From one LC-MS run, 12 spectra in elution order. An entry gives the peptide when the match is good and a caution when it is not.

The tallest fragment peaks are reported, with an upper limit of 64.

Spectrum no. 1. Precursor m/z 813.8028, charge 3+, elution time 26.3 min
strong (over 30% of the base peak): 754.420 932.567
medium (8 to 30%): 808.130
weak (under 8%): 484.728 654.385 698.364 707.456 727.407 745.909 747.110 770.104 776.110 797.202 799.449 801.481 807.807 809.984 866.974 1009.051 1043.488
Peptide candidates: {"AEAVGASRVVRKAPDPQPPPRKL": "60%"}
Identified fragments:
y(6) 707.46
y(8) 932.57
y(21)^3 747.11
b(15)^2 754.42
b(17)^2 866.97
b(15)-NH3^2 745.91
precursor-H2O^3 807.81
precursor-NH3^3 808.13

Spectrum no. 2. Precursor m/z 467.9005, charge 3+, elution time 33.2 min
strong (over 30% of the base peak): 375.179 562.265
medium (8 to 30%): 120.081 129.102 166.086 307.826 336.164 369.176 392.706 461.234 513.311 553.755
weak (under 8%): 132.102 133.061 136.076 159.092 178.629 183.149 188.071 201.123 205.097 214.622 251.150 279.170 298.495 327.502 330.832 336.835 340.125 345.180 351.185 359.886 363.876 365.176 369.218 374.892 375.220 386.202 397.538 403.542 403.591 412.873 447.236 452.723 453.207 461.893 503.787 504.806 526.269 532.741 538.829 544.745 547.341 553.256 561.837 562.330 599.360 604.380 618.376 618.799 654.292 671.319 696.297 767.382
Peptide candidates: {"RRDGADIHSDLF": "99%"}
Modifications: none; Precursor error: -0.0 ppm; Backbone bonds with an ion: 6 of 11; Residues whose order the peaks leave open: R1-D3, G4-D6, S9-D10
Identified fragments:
y(1) 166.09
y(2) 279.17
b(3)^2 214.62
b(6) 671.32
b(6)^2 336.16
b(7)^2 392.71
b(8)^2 461.23
b(10)^2 562.27
b(6)-NH3 654.29
b(7)-NH3 767.38
b(8)-NH3^2 452.72
b(10)-H2O^2 553.26
b(10)-NH3^2 553.76
precursor-H2O^3 461.89
int IH 251.15
int HSD 340.13
int DIHS 453.21
Imm-F 120.08

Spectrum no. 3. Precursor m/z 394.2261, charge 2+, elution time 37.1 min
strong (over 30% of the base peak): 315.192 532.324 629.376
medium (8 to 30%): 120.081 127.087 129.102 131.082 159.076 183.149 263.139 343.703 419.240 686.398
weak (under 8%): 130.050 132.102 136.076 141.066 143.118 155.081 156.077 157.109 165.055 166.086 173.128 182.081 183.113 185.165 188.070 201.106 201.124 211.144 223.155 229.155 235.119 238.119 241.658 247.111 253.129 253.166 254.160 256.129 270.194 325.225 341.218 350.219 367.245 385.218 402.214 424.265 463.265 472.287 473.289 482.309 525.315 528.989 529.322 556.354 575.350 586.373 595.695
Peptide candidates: {"TGPLRPF": "99%"}
Modifications: none; Precursor error: -1.5 ppm; Backbone bonds with an ion: 6 of 6; Residues whose order the peaks leave open: none
Identified fragments:
y(1) 166.09
y(2) 263.14
y(3) 419.24
y(4) 532.32
y(5) 629.38
y(5)^2 315.19
y(6) 686.40
y(6)^2 343.70
b(2) 159.08
b(3) 256.13
b(5) 525.32
y(3)-NH3 402.21
b(2)-H2O 141.07
b(3)-H2O 238.12
a(2) 131.08
precursor-H2O^2 385.22
int GP-CO 127.09
int GP 155.08
int PL-CO 183.15
int PL 211.14
int RP 254.16
int LR 270.19
int PLR 367.25
int GPLR 424.27
Imm-F 120.08

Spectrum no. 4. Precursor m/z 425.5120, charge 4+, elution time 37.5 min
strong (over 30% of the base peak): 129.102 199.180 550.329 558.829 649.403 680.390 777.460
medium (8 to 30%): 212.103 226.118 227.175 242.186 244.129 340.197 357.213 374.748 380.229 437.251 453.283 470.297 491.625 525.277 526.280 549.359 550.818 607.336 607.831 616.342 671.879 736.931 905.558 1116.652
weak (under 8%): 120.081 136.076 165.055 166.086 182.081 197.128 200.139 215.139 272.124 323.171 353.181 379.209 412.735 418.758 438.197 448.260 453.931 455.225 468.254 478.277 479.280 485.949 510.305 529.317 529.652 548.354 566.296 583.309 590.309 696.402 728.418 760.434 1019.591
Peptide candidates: {"LILKDPNKQVIRVY": "99%"}
Modifications: none; Precursor error: -0.2 ppm; Backbone bonds with an ion: 12 of 13; Residues whose order the peaks leave open: R12-V13
Identified fragments:
y(1) 182.08
y(3) 437.25
y(4) 550.33
y(5) 649.40
y(6) 777.46
y(7) 905.56
y(7)^2 453.28
y(8) 1019.59
y(8)^2 510.31
y(9) 1116.65
y(9)^2 558.83
y(10)^2 616.34
y(11)^2 680.39
y(11)^3 453.93
y(12)^2 736.93
y(12)^3 491.63
y(13)^3 529.32
b(2) 227.18
y(6)-NH3 760.43
y(10)-H2O^2 607.34
y(10)-NH3^2 607.83
y(11)-NH3^2 671.88
y(12)-NH3^2 728.42
a(2) 199.18
int PN 212.10
int LK 242.19
int KD 244.13
int PNK 340.20
int LKD 357.21
int KDPN 455.23
int PNKQ 468.25
int ILKD 470.30
Imm-Y 136.08
y(13)^3 isotope 529.65

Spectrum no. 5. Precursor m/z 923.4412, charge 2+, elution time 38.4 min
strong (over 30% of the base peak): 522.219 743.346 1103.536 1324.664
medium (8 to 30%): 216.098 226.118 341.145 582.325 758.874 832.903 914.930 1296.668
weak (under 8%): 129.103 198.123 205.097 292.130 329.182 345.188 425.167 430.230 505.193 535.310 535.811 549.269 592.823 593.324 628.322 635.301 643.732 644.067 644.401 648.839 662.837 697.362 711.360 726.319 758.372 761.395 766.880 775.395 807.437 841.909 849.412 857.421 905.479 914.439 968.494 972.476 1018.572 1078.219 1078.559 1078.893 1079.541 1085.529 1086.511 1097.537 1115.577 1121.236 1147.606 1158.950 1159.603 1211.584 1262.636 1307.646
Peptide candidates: {"RTSPWDPKENLPQDY": "99%"}
Modifications: none; Precursor error: -0.8 ppm; Backbone bonds with an ion: 10 of 14; Residues whose order the peaks leave open: R1-S3, P4-W5, P7-K8
Identified fragments:
y(3) 425.17
y(4) 522.22
y(5) 635.30
y(9) 1103.54
b(3) 345.19
b(5) 628.32
b(6) 743.35
b(8) 968.49
b(9) 1097.54
b(9)^2 549.27
b(10) 1211.58
b(11) 1324.66
b(11)^2 662.84
b(12)^2 711.36
b(13)^2 775.40
b(14)^2 832.90
y(4)-NH3 505.19
y(9)-H2O 1085.53
y(9)-NH3 1086.51
b(6)-NH3 726.32
b(11)-NH3 1307.65
b(13)-NH3^2 766.88
a(11) 1296.67
precursor-H2O^2 914.44
precursor-NH3^2 914.93
int PQ-CO 198.12
int PQ 226.12
int PQD 341.15
int PKENL 582.33

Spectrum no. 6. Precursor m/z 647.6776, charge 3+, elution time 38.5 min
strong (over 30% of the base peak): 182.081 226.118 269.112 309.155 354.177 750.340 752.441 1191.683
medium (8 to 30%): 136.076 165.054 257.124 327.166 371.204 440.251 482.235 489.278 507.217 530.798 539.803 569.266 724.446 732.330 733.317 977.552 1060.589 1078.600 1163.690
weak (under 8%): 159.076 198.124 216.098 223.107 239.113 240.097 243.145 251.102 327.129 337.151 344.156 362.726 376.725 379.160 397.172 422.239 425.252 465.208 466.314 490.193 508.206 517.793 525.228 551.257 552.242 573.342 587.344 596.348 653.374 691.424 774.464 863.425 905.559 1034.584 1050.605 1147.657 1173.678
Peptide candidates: {"ASQPRLVPQTIPQQQSY": "99%"}
Modifications: none; Precursor error: -0.3 ppm; Backbone bonds with an ion: 11 of 16; Residues whose order the peaks leave open: A1-S2, Q3-L6, P12-Q13
Identified fragments:
y(1) 182.08
y(2) 269.11
y(3) 397.17
y(4) 525.23
y(6) 750.34
y(7) 863.43
b(2) 159.08
b(6) 653.37
b(7) 752.44
b(7)^2 376.73
b(8)^2 425.25
b(9) 977.55
b(9)^2 489.28
b(10) 1078.60
b(10)^2 539.80
b(11) 1191.68
b(11)^2 596.35
y(2)-H2O 251.10
y(3)-H2O 379.16
y(4)-H2O 507.22
y(4)-NH3 508.21
y(6)-H2O 732.33
y(6)-NH3 733.32
b(10)-H2O 1060.59
b(10)-H2O^2 530.80
b(11)-H2O 1173.68
b(11)-H2O^2 587.34
a(7) 724.45
a(10) 1050.61
a(11) 1163.69
int QP-CO 198.12
int SQ 216.10
int QP 226.12
int QQ 257.12
int PQT-H2O 309.16
int PQT 327.17
int QQS 344.16
int PQQ 354.18
int PQTI 440.25
int PRLV 466.31
int PQQQ 482.24
int PQQQS 569.27
int PRLVPQ 691.42
Imm-Y 136.08

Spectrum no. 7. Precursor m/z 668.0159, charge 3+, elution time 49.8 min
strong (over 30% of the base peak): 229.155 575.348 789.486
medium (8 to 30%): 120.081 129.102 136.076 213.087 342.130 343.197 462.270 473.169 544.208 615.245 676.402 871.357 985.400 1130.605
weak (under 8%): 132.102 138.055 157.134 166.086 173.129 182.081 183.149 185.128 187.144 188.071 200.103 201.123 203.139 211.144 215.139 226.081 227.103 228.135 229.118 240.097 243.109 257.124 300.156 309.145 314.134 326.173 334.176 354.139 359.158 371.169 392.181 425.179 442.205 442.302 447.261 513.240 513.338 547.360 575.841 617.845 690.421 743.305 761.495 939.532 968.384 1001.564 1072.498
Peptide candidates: {"TLKVAYIPDEMAAQQNPL": "99%"}
Modifications: none; Precursor error: +0.9 ppm; Backbone bonds with an ion: 10 of 17; Residues whose order the peaks leave open: T1-L2, K3-V4, P8-D9, M11-Q15
Identified fragments:
y(1) 132.10
y(2) 229.16
y(3) 343.20
b(2) 215.14
b(4) 442.30
b(5) 513.34
b(6) 676.40
b(7) 789.49
b(9) 1001.56
b(10) 1130.61
y(2)-H2O 211.14
y(3)-NH3 326.17
a(2) 187.14
a(7) 761.50
int VAY 334.18
int PDE 342.13
int QQN 371.17
int AQQN 442.21
int VAYI 447.26
int KVAY 462.27
int PDEM 473.17
int PDEMA 544.21
int PDEMAA 615.25
Imm-Y 136.08

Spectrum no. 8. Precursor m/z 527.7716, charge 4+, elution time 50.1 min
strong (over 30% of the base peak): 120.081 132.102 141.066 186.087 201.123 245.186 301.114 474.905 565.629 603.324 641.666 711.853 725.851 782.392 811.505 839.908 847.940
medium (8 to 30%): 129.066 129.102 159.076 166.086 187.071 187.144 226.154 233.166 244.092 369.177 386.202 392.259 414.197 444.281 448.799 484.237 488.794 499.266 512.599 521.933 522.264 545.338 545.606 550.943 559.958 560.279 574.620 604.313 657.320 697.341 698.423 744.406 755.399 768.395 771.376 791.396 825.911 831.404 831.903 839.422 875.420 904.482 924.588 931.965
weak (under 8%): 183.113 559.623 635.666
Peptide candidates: {"GGADIGQQIRDLERGC[Carbamidomethyl]HLL": "90%"}
Modifications: carbamidomethylation on C16; Precursor error: -0.9 ppm; Backbone bonds with an ion: 7 of 18; Residues whose order the peaks leave open: G1-A3, G6-D11, L12-E13, R14-H17
Identified fragments:
y(1) 132.10
y(2) 245.19
y(6) 755.40
y(8)^2 499.27
y(14)^2 847.94
y(14)^3 565.63
y(15)^2 904.48
y(15)^3 603.32
y(16)^3 641.67
b(3) 186.09
b(4) 301.11
b(5) 414.20
y(14)-NH3^2 839.42
a(5) 386.20
int GAD 244.09

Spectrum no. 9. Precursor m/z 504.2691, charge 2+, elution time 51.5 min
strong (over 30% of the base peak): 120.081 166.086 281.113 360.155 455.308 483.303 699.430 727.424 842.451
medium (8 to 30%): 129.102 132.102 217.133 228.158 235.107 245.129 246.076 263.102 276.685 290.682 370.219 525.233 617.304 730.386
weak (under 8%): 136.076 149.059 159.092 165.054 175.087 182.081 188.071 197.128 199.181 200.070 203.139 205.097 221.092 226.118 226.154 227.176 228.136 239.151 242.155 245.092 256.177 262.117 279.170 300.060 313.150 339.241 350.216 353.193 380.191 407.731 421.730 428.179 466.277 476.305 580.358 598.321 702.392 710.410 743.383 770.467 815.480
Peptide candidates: {"VRNLPFDF": "99%"}
Modifications: none; Precursor error: +0.0 ppm; Backbone bonds with an ion: 6 of 7; Residues whose order the peaks leave open: V1-R2
Identified fragments:
y(1) 166.09
y(2) 281.11
y(3) 428.18
y(4) 525.23
b(2) 256.18
b(3) 370.22
b(4) 483.30
b(4)^2 242.16
b(5) 580.36
b(5)^2 290.68
b(6) 727.42
b(7) 842.45
b(7)^2 421.73
y(2)-H2O 263.10
b(2)-NH3 239.15
b(3)-NH3 353.19
b(4)-NH3 466.28
a(4) 455.31
a(6) 699.43
int PF-CO 217.13
int NL 228.14
int PF 245.13
int PFD 360.16
Imm-F 120.08

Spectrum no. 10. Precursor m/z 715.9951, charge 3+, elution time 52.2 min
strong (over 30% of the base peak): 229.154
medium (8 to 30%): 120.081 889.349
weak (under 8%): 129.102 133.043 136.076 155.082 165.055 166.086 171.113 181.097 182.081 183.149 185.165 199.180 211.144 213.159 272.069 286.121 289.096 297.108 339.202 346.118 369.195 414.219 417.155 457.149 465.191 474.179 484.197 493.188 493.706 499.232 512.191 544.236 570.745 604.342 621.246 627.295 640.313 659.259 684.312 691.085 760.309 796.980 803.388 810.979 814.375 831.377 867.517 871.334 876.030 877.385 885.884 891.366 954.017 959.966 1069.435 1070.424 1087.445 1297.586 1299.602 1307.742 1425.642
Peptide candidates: {"MDQHFTEPTPIQC[Carbamidomethyl]QGFPL": "99%"}
Modifications: carbamidomethylation on C13; Precursor error: -1.2 ppm; Backbone bonds with an ion: 10 of 17; Residues whose order the peaks leave open: M1-H4, P10-I11, C13-G15, P17-L18
Identified fragments:
y(2) 229.15
b(4) 512.19
b(5) 659.26
b(6) 760.31
b(7) 889.35
b(8)^2 493.71
b(9) 1087.45
b(11) 1297.59
b(12) 1425.64
b(15)^2 885.88
y(2)-H2O 211.14
b(7)-H2O 871.33
b(9)-H2O 1069.44
b(9)-NH3 1070.42
a(4) 484.20
int QC[Carbamidomethyl] 289.10
int PIQ 339.20
int C[Carbamidomethyl]QG 346.12
int QC[Carbamidomethyl]Q 417.16
int QC[Carbamidomethyl]QG 474.18
int C[Carbamidomethyl]QGF 493.19
int PIQC[Carbamidomethyl] 499.23
int PIQC[Carbamidomethyl]Q 627.30
int PIQC[Carbamidomethyl]QG 684.31
Imm-F 120.08
Imm-C(cam) 133.04

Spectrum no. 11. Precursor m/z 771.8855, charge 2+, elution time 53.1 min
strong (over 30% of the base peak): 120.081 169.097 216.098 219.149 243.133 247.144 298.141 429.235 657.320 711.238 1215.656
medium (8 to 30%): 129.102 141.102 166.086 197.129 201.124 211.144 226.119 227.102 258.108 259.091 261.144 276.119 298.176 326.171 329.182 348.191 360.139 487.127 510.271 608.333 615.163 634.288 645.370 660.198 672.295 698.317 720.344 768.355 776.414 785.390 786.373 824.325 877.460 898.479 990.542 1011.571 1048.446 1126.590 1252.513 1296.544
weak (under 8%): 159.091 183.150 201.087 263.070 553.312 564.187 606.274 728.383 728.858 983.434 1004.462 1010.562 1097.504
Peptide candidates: {"DLSNNQLSEIPAEL": "90%"}
Modifications: none; Precursor error: -0.6 ppm; Backbone bonds with an ion: 4 of 13; Residues whose order the peaks leave open: D1-Q6, S8-I10, P11-A12, E13-L14
Identified fragments:
y(2) 261.14
y(4) 429.24
b(6) 672.30
b(7) 785.39
y(2)-H2O 243.13
b(3)-H2O 298.14
b(7)-NH3 768.36
b(9)-H2O 983.43
b(10)-NH3 1097.50
a(2) 201.12
int QLS 329.18

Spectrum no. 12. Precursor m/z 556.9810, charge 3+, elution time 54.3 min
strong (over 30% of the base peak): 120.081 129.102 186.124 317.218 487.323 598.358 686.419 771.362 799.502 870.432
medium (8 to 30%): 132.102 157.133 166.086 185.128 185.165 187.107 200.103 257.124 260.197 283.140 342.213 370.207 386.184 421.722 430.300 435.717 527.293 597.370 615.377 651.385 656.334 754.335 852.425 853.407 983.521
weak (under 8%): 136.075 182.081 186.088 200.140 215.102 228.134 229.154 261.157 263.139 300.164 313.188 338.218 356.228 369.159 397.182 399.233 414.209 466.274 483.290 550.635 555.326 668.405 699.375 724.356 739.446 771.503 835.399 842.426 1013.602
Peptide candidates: {"NGKNIEDVIAQGIGKL": "99%"}
Modifications: none; Precursor error: +0.3 ppm; Backbone bonds with an ion: 13 of 15; Residues whose order the peaks leave open: N1-K3
Identified fragments:
y(1) 132.10
y(2) 260.20
y(3) 317.22
y(4) 430.30
y(5) 487.32
y(6) 615.38
y(7) 686.42
y(8) 799.50
y(10) 1013.60
b(3) 300.16
b(4) 414.21
b(5) 527.29
b(6) 656.33
b(7) 771.36
b(7)^2 386.18
b(8) 870.43
b(8)^2 435.72
b(9) 983.52
y(6)-NH3 598.36
b(3)-NH3 283.14
b(4)-NH3 397.18
b(7)-NH3 754.34
b(8)-H2O 852.43
b(8)-NH3 853.41
int IA-CO 157.13
int IA 185.13
int QG 186.09
int GK 186.12
int DV-CO 187.11
int AQ 200.10
int NI-CO 200.14
int DV 215.10
int NI 228.13
int AQG 257.12
int IAQ 313.19
int KNI 356.23
int IAQG 370.21

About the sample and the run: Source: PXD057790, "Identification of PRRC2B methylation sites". Taxon: Homo sapiens. Proteins were subjected to digestion with chymotrypsin. Tandem mass spectra were obtained on Q Exactive by means of HCD fragmentation.